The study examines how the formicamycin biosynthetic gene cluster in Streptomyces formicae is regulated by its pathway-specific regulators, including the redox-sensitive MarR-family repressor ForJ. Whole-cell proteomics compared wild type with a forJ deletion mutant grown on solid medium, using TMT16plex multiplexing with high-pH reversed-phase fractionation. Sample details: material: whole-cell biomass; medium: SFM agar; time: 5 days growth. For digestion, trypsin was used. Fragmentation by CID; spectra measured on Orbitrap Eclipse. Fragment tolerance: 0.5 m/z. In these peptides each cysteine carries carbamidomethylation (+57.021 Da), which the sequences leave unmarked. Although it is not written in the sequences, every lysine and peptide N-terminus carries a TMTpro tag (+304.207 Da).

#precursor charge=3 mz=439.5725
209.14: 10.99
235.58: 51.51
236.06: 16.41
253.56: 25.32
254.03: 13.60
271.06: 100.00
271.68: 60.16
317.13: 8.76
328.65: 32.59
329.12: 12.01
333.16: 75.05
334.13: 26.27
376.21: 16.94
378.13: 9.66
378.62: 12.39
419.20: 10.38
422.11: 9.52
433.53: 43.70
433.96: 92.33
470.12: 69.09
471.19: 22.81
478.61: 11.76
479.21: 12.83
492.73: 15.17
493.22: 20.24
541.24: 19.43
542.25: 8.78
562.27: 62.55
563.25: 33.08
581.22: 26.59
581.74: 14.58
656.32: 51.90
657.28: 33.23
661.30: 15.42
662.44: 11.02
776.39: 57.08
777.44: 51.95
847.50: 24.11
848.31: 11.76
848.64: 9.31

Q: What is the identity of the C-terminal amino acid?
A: Arginine, i.e. R.

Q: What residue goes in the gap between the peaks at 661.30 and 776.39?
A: The gap comes to 115.09. The residue that fits is aspartate (D), residue mass 115.03.

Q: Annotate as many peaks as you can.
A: y3 333.16, y4 470.12, y4(2+) 235.58, y5 541.24, y5(2+) 271.06, y6 656.32, y6(2+) 328.65, y7(2+) 378.62, b1 376.21, b2 562.27, b3 661.30, b4 776.39, b5 847.50, b6(2+) 493.22, precursor-18(3+) 433.53, y5+i 542.25, b5+i 848.31

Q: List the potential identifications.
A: AWVDAHGTR
Est. probability: 99%

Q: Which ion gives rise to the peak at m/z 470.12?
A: The identity of the m/z 470.12 peak is y4: the last 4 residues (HGTR), charge 1+.

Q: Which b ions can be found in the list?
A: b1, b2, b3, b4, b5 and b6.

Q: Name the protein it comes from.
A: Lipoprotein (KY5_3470c, A0A291QAA1), residues 60 to 68.